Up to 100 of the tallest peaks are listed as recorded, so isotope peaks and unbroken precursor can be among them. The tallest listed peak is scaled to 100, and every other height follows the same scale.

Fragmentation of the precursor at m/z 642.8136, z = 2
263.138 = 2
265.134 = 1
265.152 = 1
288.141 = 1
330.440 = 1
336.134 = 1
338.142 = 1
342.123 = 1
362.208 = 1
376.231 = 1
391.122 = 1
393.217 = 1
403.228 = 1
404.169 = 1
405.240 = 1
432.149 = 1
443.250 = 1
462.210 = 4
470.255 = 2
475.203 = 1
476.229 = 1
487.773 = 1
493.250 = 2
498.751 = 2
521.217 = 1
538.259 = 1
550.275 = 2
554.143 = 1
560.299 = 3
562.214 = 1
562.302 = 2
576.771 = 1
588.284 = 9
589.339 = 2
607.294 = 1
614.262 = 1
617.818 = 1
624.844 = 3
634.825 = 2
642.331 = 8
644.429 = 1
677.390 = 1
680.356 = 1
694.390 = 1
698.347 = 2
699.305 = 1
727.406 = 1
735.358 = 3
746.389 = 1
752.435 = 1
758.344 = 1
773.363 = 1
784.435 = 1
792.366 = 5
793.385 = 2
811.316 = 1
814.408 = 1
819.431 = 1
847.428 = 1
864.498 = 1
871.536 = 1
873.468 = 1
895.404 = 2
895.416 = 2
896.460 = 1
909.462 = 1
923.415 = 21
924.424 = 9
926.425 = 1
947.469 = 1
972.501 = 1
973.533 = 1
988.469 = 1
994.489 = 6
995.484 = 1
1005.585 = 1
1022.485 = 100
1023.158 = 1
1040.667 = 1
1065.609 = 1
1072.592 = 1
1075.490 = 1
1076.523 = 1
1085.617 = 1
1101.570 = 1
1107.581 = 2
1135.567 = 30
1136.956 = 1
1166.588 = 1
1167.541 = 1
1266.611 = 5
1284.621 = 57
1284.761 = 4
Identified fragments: 263.138 (y2), 362.208 (y3), 493.250 (y4), 550.275 (y5), 947.469 (y8), 1076.523 (y9), 607.294 (y10^2), 338.142 (b3), 475.203 (b4), 588.284 (b5), 735.358 (b6), 792.366 (b7), 923.415 (b8), 462.210 (b8^2), 1022.485 (b9), 1135.567 (b10), 895.416 (a8), 994.489 (a9), 1284.621 (precursor), 336.134 (internal FGM), 404.169 (internal HEH), 924.424 (b8 isotope), 995.484 (a9 isotope)
Plausible peptides:
* AHEHIFGMVLM | 99%
Modified residues: none
Calculated mass: 1283.6155 Da
Bond coverage: 10 of 10
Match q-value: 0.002
Source protein: Fumarylacetoacetase (Fah, P35505)
Neutral mass: 1283.613 Da
Order not shown by the fragments: none

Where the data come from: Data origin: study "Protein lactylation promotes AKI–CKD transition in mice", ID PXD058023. organism=Mus musculus. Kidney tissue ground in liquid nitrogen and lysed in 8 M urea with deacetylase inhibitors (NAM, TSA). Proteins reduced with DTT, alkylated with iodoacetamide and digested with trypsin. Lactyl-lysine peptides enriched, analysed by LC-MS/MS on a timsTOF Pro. Sample details: material: kidney. Proteolysis: trypsin. The instrument used was timsTOF Pro. Charge deconvolution was applied to those fragments whose charge was readable.